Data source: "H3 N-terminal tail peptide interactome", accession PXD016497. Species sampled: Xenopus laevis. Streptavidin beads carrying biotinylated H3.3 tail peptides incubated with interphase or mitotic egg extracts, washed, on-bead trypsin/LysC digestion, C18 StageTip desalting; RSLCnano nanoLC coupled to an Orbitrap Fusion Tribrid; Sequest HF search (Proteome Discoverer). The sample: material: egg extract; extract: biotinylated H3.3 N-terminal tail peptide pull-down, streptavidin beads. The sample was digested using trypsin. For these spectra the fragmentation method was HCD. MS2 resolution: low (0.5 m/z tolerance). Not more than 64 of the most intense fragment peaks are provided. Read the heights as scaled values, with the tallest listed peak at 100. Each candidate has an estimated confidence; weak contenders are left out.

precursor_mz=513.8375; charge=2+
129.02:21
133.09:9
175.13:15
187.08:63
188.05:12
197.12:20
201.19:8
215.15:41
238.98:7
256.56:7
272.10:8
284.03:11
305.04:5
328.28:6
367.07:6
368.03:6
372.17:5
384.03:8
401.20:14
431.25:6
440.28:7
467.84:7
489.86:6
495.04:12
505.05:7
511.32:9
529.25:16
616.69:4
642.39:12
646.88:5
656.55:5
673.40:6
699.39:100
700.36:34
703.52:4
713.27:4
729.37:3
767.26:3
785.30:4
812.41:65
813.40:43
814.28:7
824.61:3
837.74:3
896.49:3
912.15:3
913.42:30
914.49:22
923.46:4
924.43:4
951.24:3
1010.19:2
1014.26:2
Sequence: ITIGIQLLR
Confidence in the match: 99%
Lower-ranked matches: n/a
Intensity explained: 69%; Precursor neutral mass: 1025.660 Da
Peak identities:
129.02:21 <n/a>
133.09:9 <n/a>
175.13:15 <y_1>
187.08:63 <a_2>
188.05:12 <n/a>
197.12:20 <b_2-H2O>
201.19:8 <n/a>
215.15:41 <b_2>
238.98:7 <n/a>
256.56:7 <n/a>
272.10:8 <n/a>
284.03:11 <n/a>
305.04:5 <n/a>
328.28:6 <b_3>
367.07:6 <b_4-H2O>
368.03:6 <n/a>
372.17:5 <n/a>
384.03:8 <n/a>
401.20:14 <y_3>
431.25:6 <n/a>
440.28:7 <n/a>
467.84:7 <n/a>
489.86:6 <n/a>
495.04:12 <n/a>
505.05:7 <n/a>
511.32:9 <y_4-H2O>
529.25:16 <y_4>
616.69:4 <n/a>
642.39:12 <y_5>
646.88:5 <n/a>
656.55:5 <n/a>
673.40:6 <n/a>
699.39:100 <y_6>
700.36:34 <y_6 iso1>
703.52:4 <n/a>
713.27:4 <n/a>
729.37:3 <n/a>
767.26:3 <n/a>
785.30:4 <n/a>
812.41:65 <y_7>
813.40:43 <y_7 iso1>
814.28:7 <n/a>
824.61:3 <n/a>
837.74:3 <n/a>
896.49:3 <y_8-NH3>
912.15:3 <n/a>
913.42:30 <y_8>
914.49:22 <y_8 iso1>
923.46:4 <n/a>
924.43:4 <n/a>
951.24:3 <n/a>
1010.19:2 <n/a>
1014.26:2 <n/a>